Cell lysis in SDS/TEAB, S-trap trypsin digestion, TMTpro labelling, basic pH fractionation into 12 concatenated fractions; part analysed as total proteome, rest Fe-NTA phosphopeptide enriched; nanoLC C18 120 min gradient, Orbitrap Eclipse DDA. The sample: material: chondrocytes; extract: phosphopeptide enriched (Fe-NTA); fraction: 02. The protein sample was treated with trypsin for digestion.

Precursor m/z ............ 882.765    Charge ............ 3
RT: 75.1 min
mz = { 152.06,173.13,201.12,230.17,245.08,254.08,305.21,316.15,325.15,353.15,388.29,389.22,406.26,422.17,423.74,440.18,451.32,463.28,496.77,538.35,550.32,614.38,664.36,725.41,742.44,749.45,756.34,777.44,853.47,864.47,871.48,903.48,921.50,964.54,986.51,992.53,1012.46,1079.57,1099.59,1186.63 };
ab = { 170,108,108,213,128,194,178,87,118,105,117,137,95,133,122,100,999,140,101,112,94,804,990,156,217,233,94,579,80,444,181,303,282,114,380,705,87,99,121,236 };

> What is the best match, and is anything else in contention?
[+304.2071]-TGSNISGASS[+79.9663]DVSLDEQYK[+304.2071]
Reliability: 95%

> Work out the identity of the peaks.
m/z 173.13: int. IS-CO
m/z 201.12: int. IS
m/z 245.08: int. DE
m/z 305.21: intact tag
m/z 316.15: int. SLD
m/z 406.26: b1
m/z 451.32: y1
m/z 463.28: b2
m/z 550.32: b3
m/z 614.38: y2
m/z 664.36: b4
m/z 725.41: y3-NH3
m/z 742.44: y3
m/z 749.45: a5
m/z 777.44: b5
m/z 853.47: y4-H2O
m/z 864.47: b6
m/z 871.48: y4
m/z 903.48: b7-H2O
m/z 921.50: b7
m/z 964.54: a8
m/z 986.51: y5
m/z 992.53: b8
m/z 1079.57: b9
m/z 1099.59: y6
m/z 1186.63: y7